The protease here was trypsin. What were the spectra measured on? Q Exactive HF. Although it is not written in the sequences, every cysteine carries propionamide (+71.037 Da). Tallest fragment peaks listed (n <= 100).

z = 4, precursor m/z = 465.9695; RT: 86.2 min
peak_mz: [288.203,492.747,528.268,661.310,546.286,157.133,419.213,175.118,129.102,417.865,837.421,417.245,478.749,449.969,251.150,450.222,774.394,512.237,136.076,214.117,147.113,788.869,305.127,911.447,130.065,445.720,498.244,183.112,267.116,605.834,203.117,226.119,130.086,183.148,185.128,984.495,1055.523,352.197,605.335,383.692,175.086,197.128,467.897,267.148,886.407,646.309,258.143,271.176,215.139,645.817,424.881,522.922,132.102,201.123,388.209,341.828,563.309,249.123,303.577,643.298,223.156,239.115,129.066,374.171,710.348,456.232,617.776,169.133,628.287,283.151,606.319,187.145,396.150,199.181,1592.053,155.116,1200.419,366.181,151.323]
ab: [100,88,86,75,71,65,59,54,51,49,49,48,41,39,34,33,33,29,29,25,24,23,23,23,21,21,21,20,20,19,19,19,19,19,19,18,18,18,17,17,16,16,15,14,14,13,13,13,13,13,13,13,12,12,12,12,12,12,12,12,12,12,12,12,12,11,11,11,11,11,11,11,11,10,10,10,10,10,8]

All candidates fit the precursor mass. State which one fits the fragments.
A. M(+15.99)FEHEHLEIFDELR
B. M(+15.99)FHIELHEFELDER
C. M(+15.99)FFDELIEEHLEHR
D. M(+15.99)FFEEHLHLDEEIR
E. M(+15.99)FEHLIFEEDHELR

D, i.e. M(+15.99)FFEEHLHLDEEIR.

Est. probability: 0.99
Ions assigned:
- 175.12: y1
- 267.12: a2
- 271.18: y2-NH3
- 288.20: y2
- 388.21: int HLH
- 396.15: int EEH
- 417.25: y3
- 449.97: prec-CH4SO++++
- 450.22: prec-CH4SO++++ M+1
- 456.23: y7++
- 522.92: y12+++
- 528.27: y4-H2O
- 546.29: y4
- 643.30: y5-H2O
- 645.82: y10++
- 661.31: y5
- 710.35: y11++
- 774.39: y6
- 886.41: b7-CH4SO
- 911.45: y7